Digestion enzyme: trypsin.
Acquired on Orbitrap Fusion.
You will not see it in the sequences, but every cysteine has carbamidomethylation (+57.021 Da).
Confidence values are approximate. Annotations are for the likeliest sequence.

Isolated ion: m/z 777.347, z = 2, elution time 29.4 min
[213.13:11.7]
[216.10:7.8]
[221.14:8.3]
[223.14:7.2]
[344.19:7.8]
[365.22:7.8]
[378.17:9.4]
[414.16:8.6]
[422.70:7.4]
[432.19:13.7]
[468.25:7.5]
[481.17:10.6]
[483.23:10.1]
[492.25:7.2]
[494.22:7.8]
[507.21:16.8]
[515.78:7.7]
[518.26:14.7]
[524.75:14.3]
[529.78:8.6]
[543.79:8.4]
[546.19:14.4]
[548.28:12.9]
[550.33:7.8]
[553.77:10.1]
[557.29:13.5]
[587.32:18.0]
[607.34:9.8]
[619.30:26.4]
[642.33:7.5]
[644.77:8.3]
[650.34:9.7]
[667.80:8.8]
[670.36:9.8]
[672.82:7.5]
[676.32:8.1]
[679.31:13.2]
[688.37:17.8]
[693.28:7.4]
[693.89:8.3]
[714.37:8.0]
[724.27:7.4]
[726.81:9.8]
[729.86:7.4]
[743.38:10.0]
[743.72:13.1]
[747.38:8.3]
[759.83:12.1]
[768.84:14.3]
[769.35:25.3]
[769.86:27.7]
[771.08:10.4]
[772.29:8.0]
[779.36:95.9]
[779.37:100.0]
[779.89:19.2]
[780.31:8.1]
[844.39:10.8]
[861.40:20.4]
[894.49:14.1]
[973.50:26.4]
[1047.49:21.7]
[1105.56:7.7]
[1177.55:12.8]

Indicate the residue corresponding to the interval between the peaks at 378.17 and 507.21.
A residue mass of 129.04, that of glutamate (E), matches the observed gap of 129.04.

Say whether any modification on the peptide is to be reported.
No, none to report.

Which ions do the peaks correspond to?
619.30: y5, 1047.49: y8, 861.40: y7, 507.21: b4, 518.26: y4, 768.84: precursor-NH3^2+, 844.39: y7-NH3, 726.81: y11^2+, 378.17: b3, 644.77: y10-NH3^2+, 422.70: y7-NH3^2+, 693.28: b5

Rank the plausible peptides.
TFEEWNQTDDLR
Confidence: secure, 99%
Could also be: n/a